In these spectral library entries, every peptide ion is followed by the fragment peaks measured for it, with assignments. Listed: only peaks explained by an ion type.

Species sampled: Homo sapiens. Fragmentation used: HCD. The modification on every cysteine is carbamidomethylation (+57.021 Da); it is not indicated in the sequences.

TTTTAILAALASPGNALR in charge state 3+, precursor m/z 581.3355
157.135 <7.8> = internal-AI-CO
175.108 <10.9> = a2
175.121 <17.1> = y1
185.093 <15.4> = b2-H2O
185.130 <14.5> = internal-AI
203.104 <13.3> = b2
256.167 <7.5> = internal-LAA
314.183 <19.0> = y6^2
340.165 <9.7> = internal-PGNA
387.228 <7.6> = internal-TTAI
473.285 <9.8> = y4
530.309 <30.6> = y5
571.307 <7.2> = b6-H2O
610.336 <7.8> = y6-NH3
627.362 <100.0> = y6
684.395 <9.1> = b7-H2O
697.366 <3.3> = y7-NH3
702.400 <9.1> = b7
714.392 <79.7> = y7
755.430 <9.7> = b8-H2O
767.418 <15.7> = y8-H2O
785.433 <50.7> = y8
826.475 <11.9> = b9-H2O
844.488 <3.9> = b9
898.513 <11.5> = y9
Certainty: 99%

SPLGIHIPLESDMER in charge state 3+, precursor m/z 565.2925
110.072 <46.5> = H immonium
157.098 <26.0> = a2
175.120 <62.6> = y1
183.150 <52.7> = internal-PL-CO
185.092 <15.7> = b2
211.145 <19.5> = internal-PL
223.157 <10.3> = internal-IH-CO
251.152 <18.4> = internal-IH
268.167 <9.7> = internal-PLG
308.173 <29.2> = internal-GIH
421.256 <21.6> = internal-LGIH
435.204 <41.7> = y3
518.314 <20.2> = internal-PLGIH
587.331 <25.0> = b6-H2O
605.344 <10.2> = b6
637.255 <44.2> = y5
718.427 <7.2> = b7
748.297 <17.8> = y6-H2O
766.304 <49.4> = y6
879.396 <25.9> = y7
976.445 <100.0> = y8
Certainty: 99%